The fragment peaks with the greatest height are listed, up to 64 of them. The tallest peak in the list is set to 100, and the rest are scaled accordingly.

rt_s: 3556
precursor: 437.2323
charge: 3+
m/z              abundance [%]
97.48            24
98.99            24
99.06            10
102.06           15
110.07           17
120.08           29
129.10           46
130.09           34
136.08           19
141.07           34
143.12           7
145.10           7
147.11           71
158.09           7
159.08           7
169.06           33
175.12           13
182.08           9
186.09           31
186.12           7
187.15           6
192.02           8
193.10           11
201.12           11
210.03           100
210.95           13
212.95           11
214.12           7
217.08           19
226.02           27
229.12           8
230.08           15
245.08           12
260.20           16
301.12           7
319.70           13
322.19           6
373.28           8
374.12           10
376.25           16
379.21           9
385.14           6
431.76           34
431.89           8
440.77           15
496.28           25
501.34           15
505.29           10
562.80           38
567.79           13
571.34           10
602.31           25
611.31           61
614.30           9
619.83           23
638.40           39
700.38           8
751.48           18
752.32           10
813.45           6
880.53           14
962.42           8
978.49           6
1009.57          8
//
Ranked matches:
1) ANDEELHQLLK, 99%
Modifications: none; Molecular formula: C56H92N16O20; Monoisotopic mass: 1308.6674 Da; Intensity explained: 58%; Backbone bonds with an ion: 10 of 10; Observed mass: 1308.675 Da; Order taken from the database: none
Annotation:
* 147.11 = y1
* 611.31 = y10-NH3++
* 129.10 = y1-H2O
* 638.40 = y5
* 562.80 = y9++
* 130.09 = y1-NH3
* 431.76 = y7-H2O++
* 169.06 = b2-NH3
* 186.09 = b2
* 496.28 = y8-H2O++
* 619.83 = y10++
* 217.08 = int(DE-CO)
* 751.48 = y6
* 110.07 = imm(H)
* 376.25 = y6++
* 260.20 = y2
* 230.08 = int(ND)
* 501.34 = y4
* 102.06 = imm(E)
* 440.77 = y7++
* 880.53 = y7
* 319.70 = y5++
* 245.08 = int(DE)
* 374.12 = int(DEE)
* 505.29 = y8++
* 379.21 = int(LHQ)
* 1009.57 = y8
* 373.28 = y3
* 158.09 = a2
* 301.12 = b3
* 187.15 = y3++

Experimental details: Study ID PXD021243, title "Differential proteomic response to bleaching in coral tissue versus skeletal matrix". Sample details: organism: Montipora capitata; material: skeletal matrix; treatment: non-bleached. For digestion, trypsin was used. Instrument used: Q Exactive. Fragmentation used: HCD.